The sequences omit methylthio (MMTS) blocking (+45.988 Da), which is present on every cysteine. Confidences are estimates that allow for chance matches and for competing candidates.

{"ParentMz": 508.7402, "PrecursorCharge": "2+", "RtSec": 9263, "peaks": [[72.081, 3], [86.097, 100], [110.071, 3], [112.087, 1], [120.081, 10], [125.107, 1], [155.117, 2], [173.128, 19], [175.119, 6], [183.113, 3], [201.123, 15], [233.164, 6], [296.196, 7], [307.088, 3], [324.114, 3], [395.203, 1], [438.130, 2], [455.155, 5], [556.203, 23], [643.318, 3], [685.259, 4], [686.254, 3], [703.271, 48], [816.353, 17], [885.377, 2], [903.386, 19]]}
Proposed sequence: LSIFTMCR (almost certain, 99%)
Molecular formula: C43H73N11O11S3
Precursor mass error: +0.5 ppm
Share of listed intensity explained: 93%
Cleavages seen: 7 of 7
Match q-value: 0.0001
Protein match: Cell membrane protein YLR413W (YLR413W, Q06689)
Protein's organism: Saccharomyces cerevisiae
Measured neutral mass: 1015.466 Da
Order not fixed by the main ion series: none
Ions assigned:
y1	175.119
y2	324.114
y3	455.155
y4	556.203
y5	703.271
y6	816.353
y7	903.386
b2	201.123
y2-NH3	307.088
y3-NH3	438.130
y5-H2O	685.259
y7-H2O	885.377
b2-H2O	183.113
b3-H2O	296.196
a2	173.128
imm L/I	86.097
imm R-NH3	112.087
imm F	120.081

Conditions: Sample source (organism): Saccharomyces cerevisiae. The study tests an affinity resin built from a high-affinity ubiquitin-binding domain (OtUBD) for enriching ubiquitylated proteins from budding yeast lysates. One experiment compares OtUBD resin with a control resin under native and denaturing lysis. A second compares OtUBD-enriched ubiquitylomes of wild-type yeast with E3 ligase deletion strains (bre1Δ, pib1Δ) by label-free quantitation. Sample details: material: whole cell lysate, affinity pulldown eluate; medium: YPD; time: mid-exponential phase. The digesting enzyme was trypsin. Acquired on Q Exactive.